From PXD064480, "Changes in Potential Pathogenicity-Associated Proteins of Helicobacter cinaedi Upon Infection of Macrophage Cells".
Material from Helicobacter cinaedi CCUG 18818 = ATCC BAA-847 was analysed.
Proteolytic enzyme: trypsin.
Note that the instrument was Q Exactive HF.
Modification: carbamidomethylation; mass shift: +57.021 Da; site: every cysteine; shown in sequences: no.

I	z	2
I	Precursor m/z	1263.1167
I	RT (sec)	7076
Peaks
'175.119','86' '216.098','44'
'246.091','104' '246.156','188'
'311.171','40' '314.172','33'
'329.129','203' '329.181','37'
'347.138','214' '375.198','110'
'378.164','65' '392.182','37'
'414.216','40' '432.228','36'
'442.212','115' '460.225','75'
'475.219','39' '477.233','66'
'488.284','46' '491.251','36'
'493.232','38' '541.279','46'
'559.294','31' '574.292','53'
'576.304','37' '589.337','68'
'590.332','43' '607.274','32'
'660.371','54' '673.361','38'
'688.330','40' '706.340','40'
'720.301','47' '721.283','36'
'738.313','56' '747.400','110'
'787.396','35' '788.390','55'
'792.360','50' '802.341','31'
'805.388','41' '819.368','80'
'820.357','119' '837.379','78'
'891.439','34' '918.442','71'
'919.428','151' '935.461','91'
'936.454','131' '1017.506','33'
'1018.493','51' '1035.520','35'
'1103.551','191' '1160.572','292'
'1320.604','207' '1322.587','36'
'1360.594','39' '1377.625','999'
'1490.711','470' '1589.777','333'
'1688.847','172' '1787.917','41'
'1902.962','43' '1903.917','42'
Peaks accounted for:
- 1377.625: y14
- 1490.711: y15
- 1589.777: y16
- 1160.572: y12
- 347.138: b3
- 1320.604: y13
- 329.129: b3-H2O
- 1103.551: y11
- 246.156: y2
- 1688.847: y17
- 919.428: b8-NH3
- 936.454: b8
- 820.357: b7-NH3
- 442.212: b4-H2O
- 747.400: y7
- 375.198: y3
- 246.091: b2
- 935.461: y9
- 175.119: y1
- 819.368: b7-H2O
- 837.379: b7
- 460.225: b4
- 918.442: b8-H2O
- 477.233: YDVV internal
- 378.164: YDV internal
- 738.313: b6
- 660.371: y6
- 1018.493: b9-NH3
- 720.301: b6-H2O
- 488.284: y4
- 216.098: NT internal
- 1787.917: y18
- 311.171: NTI-H2O internal
- 1360.594: y14-NH3
- 493.232: TIYD internal
- 392.182: IYD internal
- 329.181: NTI internal
- 491.251: IYDV internal
- 721.283: b6-NH3
- 432.228: a4
- 1035.520: b9
- 314.172: DVV internal
- 1017.506: b9-H2O
Suggested sequence: MNTIYDVVVIGCGPAGMSATIEAR
How sure: 99%
Formula: C107H177N29O35S3
Precursor mass error: +2.6 ppm
Share of listed intensity explained: 86%
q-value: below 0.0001
Protein: Pyridine nucleotide-disulfide oxidoreductase (trxB_2, A0AAI8ML46)
Protein positions: 1-24
Species: Helicobacter cinaedi
Observed mass: 2524.219 Da
Order not fixed by the main ion series: M1-N2, Y5-D6, P14-A15, G16-M17, A19-T20